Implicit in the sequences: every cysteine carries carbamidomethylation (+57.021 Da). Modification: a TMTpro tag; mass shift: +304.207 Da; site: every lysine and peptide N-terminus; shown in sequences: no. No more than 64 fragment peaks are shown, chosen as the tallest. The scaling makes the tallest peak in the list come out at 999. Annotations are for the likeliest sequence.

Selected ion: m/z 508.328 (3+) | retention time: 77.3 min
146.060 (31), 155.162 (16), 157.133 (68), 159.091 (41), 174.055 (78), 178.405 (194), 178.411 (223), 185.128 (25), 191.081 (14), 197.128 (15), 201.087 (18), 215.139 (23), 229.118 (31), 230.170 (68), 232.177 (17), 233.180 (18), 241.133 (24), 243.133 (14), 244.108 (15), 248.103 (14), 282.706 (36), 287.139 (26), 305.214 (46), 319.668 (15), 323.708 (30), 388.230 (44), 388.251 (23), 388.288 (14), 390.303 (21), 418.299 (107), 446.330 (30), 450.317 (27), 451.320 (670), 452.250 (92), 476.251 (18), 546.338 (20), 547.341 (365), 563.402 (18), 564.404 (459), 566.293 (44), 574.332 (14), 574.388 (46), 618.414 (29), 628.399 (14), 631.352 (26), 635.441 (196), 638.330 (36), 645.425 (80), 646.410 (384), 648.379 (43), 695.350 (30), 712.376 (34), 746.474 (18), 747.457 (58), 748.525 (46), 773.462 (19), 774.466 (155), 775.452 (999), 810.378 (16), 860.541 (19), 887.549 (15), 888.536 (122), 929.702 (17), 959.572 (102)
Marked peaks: int(LA-CO) at 157.13, int(LA) at 185.13, int(EL-CO) at 215.14, int(EV) at 229.12, int(EL) at 243.13, y2 2+ at 282.71, intact tag at 305.21, a1 at 390.30, b1 at 418.30, y1 at 451.32, b2 at 547.34, y2 at 564.40, a3 at 618.41, b3-H2O at 628.40, y3 at 635.44, b3 at 646.41, a4 at 747.46, y4 at 748.53, b4 at 775.45, y5-NH3 at 860.54, b5 at 888.54, b6 at 959.57
Sequence: LEVELALK
Est. probability: 80%
Runners-up: LEVEIAIK (prob. 20%)
Precursor neutral mass: 1521.962 Da

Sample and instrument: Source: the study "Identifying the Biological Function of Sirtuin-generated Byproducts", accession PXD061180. Sample: Homo sapiens. The sample: strain: HCT116; material: cell lysate; extract: soluble fraction after 48-58 °C heat gradient; multiplexed treatments: water control, O-acetyl-ADP-ribose, ADP-ribose, nicotinamide, NAD, AMP (1 mM each). For digestion, trypsin was used. Measured on Orbitrap Fusion Lumos (HCD).